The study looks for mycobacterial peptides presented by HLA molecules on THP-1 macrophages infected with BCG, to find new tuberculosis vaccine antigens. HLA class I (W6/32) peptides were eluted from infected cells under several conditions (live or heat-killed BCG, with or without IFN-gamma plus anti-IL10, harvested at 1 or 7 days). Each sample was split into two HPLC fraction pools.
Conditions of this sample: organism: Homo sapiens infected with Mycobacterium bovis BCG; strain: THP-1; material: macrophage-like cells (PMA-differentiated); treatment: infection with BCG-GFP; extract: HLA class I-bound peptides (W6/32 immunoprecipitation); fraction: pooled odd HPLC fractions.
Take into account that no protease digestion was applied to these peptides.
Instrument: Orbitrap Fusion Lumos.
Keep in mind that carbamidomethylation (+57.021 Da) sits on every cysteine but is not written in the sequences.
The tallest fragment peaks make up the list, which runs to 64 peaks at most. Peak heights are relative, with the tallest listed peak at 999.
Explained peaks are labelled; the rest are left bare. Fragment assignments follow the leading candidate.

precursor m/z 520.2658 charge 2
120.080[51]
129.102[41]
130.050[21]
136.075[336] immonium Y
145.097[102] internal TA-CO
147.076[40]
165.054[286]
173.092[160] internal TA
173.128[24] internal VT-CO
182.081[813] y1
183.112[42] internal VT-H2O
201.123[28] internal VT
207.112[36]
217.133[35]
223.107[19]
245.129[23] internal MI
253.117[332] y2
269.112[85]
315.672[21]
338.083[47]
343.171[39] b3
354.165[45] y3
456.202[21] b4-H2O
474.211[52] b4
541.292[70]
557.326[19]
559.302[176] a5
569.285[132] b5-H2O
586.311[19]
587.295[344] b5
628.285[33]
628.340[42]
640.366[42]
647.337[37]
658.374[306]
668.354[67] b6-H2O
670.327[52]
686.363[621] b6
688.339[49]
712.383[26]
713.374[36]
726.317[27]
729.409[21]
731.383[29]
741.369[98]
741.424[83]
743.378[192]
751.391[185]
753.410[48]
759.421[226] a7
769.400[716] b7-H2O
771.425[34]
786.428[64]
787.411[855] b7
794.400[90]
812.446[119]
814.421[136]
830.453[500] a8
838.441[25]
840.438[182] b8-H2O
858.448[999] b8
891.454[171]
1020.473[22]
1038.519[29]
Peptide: EGRMIVTAY, 99%
Molecular formula: C45H74N12O14S
Theoretical neutral mass: 1038.5168 Da
Mass error: +0.2 ppm
Bonds covered: 6 of 8
Measured neutral mass: 1038.517 Da
Stretches of unproven order: E1-R3